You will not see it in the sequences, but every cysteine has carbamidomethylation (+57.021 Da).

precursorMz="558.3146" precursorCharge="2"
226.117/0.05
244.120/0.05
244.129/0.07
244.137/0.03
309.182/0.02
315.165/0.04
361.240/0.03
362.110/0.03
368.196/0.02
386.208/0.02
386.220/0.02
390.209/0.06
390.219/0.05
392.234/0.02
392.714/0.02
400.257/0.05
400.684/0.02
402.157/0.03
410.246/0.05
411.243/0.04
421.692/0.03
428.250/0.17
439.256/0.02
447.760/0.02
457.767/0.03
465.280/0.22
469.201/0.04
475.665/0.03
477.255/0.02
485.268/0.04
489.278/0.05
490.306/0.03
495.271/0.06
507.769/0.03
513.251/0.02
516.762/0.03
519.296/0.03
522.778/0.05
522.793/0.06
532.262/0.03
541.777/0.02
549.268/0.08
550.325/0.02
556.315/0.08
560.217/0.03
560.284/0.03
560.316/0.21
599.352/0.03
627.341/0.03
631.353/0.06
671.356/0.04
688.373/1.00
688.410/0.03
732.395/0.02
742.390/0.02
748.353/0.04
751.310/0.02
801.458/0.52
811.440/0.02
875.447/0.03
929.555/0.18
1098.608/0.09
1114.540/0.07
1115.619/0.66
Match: ADKLGAAVGASR [confident, 99%]
Monoisotopic mass: 1114.6095 Da
Mass error: +4.6 ppm
Cleavages seen: 8 of 11
Protein: Electron transfer flavoprotein subunit alpha (etfA, Q57AT4)
Position in protein: 217-228
Termini: one end was not made by the enzyme
Order not fixed by the main ion series: G9-R12
Interpreted peaks: int DK = 244.129, y2-H2O = 244.137, b3 = 315.165, y4 = 390.209, a4 = 400.257, b4 = 428.250, y10++ = 465.280, b5 = 485.268, y5 = 489.278, y11++ = 522.793, b6 = 556.315, y6 = 560.316, a7 = 599.352, b7 = 627.341, y7 = 631.353, y8 = 688.373, y9 = 801.458, y10 = 929.555, p = 1115.619

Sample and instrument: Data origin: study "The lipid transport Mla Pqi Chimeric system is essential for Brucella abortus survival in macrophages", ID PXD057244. The sample is from Brucella abortus. Experimental condition: material: cell lysate; extract: Strep-tag affinity pull-down of MpcA (MagStrep XT beads). The protease here was trypsin. Instrument: timsTOF Pro.